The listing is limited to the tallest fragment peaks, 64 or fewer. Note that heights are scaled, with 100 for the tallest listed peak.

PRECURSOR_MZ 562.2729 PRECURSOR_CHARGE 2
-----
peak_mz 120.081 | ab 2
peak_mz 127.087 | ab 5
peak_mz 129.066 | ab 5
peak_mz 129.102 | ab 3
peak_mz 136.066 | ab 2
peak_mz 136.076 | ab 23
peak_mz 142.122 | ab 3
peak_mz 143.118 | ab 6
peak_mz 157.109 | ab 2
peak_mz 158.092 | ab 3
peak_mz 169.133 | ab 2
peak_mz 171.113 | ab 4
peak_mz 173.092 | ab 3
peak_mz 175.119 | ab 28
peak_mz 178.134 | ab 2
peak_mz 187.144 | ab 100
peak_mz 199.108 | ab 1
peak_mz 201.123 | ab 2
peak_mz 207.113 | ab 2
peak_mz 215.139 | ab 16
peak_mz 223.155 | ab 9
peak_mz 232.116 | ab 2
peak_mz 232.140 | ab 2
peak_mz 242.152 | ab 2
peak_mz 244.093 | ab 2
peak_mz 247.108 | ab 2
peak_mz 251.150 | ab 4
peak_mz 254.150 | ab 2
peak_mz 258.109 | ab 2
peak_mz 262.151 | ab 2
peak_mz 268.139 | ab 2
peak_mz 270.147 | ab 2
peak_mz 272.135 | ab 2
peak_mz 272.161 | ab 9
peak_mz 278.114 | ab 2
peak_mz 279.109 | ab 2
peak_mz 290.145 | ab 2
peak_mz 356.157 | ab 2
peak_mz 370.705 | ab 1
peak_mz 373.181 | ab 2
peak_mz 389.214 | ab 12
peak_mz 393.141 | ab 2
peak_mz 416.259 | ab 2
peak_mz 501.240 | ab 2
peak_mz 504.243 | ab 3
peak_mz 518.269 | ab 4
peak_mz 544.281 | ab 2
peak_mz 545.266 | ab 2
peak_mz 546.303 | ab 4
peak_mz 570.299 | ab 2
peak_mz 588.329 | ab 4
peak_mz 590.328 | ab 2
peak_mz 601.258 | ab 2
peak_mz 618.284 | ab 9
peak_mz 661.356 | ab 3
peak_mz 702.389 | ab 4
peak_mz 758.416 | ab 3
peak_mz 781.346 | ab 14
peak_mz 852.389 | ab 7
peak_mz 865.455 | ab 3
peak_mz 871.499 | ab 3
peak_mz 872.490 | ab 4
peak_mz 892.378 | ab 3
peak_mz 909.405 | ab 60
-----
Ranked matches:
  TLGAYNDVDR - 99%
Molecular formula: C47H74N14O18; Calculated mass: 1122.5306 Da; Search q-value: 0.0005; From protein: Ras2 (PTSG_04610, F2U7X6); Position in protein: 173-182; Taxon: Salpingoeca rosetta; Order taken from the database: T1-L2
Ions assigned: internal GA at 129.066 | Imm-Y at 136.076 | internal LG-CO at 143.118 | y1-H2O at 157.109 | y1-NH3 at 158.092 | internal LG at 171.113 | y1 at 175.119 | a2 at 187.144 | b2 at 215.139 | internal LGA at 242.152 | b3-H2O at 254.150 | y2-H2O at 272.135 | b3 at 272.161 | internal YN at 278.114 | y2 at 290.145 | y3 at 389.214 | internal YND at 393.141 | y4 at 504.243 | y5-NH3 at 601.258 | y5 at 618.284 | y6 at 781.346 | y7 at 852.389 | y8-NH3 at 892.378 | y8 at 909.405

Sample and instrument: Digestion was done with trypsin.